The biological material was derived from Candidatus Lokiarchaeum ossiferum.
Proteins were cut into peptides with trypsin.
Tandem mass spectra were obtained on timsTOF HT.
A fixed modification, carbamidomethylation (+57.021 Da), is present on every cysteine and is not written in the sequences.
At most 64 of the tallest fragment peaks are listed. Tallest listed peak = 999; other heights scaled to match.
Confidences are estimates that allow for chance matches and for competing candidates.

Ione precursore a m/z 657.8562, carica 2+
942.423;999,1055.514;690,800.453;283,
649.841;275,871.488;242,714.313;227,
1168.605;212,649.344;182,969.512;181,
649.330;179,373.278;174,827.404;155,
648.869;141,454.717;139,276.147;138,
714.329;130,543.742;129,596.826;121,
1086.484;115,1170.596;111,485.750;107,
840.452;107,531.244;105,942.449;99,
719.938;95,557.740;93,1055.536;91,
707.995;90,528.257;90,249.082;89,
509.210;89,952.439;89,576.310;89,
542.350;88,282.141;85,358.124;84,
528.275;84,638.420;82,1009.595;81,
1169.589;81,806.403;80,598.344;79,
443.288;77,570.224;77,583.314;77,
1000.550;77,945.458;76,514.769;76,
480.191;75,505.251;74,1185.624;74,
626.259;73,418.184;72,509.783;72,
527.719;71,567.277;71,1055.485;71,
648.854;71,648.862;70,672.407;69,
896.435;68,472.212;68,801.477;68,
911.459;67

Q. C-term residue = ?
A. Lysine [K].

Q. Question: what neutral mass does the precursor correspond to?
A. Mass (neutral) 1313.698 Da, computed as (m/z − 1.00728) × 2.

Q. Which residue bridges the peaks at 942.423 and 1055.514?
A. gap=113.091; residue=leucine or isoleucine (L/I); residue mass=113.084

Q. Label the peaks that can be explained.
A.
mz,ion
373.278,y3
801.477,y7
714.313,b6
827.404,b7
942.423,b8
1055.514,b9
528.257,b9++
1168.605,b10
626.259,b5-NH3
648.854,parent-H2O++
649.344,parent-NH3++
649.841,parent-NH3++ 13C

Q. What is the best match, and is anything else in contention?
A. NNREEAIDLIK 99%